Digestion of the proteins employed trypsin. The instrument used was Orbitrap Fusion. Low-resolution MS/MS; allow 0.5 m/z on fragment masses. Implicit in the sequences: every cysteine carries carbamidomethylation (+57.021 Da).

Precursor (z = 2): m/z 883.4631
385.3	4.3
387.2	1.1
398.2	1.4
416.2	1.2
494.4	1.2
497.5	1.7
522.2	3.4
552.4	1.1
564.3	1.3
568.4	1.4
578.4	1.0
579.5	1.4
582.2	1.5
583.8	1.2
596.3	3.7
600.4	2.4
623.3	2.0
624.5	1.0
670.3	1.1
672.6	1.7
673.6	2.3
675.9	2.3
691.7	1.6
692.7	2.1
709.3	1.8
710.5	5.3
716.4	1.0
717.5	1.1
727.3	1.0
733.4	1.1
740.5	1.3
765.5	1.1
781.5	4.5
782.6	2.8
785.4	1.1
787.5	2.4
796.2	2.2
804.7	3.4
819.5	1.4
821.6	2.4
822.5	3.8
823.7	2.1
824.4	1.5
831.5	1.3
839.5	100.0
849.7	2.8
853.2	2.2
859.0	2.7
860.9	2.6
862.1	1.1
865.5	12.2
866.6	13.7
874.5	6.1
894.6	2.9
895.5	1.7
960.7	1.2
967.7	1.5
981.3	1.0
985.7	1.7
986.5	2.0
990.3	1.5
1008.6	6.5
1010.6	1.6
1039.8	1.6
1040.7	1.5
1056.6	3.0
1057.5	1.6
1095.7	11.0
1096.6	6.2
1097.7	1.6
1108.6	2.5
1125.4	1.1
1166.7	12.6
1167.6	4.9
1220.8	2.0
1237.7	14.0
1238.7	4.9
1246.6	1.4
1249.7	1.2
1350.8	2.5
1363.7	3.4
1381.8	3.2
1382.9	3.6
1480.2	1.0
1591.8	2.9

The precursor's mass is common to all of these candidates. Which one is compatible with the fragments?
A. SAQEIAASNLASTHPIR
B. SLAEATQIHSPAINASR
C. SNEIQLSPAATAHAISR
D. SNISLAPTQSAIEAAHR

A, sequence SAQEIAASNLASTHPIR. b and y ions with a match: 25 for A, 5 for B, 6 for C and 5 for D.

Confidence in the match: firm, 99%
Labelled peaks:
385.3	y3
600.4	b6
675.9	y13(2+)
710.5	y6
781.5	y7
782.6	y7 isotope
804.7	y15(2+)
839.5	y16(2+)
894.6	y8
895.5	y8 isotope
1008.6	y9
1056.6	b11
1057.5	b11 isotope
1095.7	y10
1096.6	y10 isotope
1166.7	y11
1167.6	y11 isotope
1220.8	y12-17
1237.7	y12
1238.7	y12 isotope
1350.8	y13
1363.7	b14-18
1381.8	b14
1591.8	b16